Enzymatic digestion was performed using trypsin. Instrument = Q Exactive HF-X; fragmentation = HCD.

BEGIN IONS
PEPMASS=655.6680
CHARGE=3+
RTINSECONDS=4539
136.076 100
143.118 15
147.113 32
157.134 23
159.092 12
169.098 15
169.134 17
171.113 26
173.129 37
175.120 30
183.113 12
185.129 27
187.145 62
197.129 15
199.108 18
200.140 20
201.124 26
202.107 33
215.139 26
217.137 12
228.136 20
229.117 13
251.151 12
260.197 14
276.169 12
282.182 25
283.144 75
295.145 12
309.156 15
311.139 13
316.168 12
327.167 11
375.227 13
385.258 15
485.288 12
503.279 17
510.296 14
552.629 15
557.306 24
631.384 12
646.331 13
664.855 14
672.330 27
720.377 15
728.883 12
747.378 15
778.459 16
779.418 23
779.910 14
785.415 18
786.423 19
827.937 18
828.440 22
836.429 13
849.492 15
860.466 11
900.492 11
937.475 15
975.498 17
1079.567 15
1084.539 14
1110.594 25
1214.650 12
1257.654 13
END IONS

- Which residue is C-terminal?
  K (lysine).

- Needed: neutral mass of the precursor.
  1963.982 Da; that is (m/z − 1.00728) times 3.

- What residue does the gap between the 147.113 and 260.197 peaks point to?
  The separation is 113.084, consistent with leucine or isoleucine (L/I) at residue mass 113.084.

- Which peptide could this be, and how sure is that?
  YFPTQAFNFAFKDQIK [confident, 99%]

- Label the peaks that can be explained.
  147.11 y1 | 260.20 y2 | 503.28 y4 | 631.38 y5 | 778.46 y6 | 849.49 y7 | 1110.59 y9 | 1257.65 y10 | 664.86 y11^2 | 728.88 y12^2 | 779.42 y13^2 | 827.94 y14^2 | 311.14 b2 | 720.38 y12-17^2 | 283.14 a2 | 309.16 int. PTQ-18 | 327.17 int. PTQ | 136.08 immonium Y | 828.44 y14^2 isotope

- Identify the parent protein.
  ADP/ATP translocase (Esi_0211_0009, D7FR66), residues 84 to 99.

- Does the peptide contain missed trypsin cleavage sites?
  1 (after K12).

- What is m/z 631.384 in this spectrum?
  Ion: y5. m/z: 631.384. Corresponds to the last 5 residues (KDQIK), charge 1+.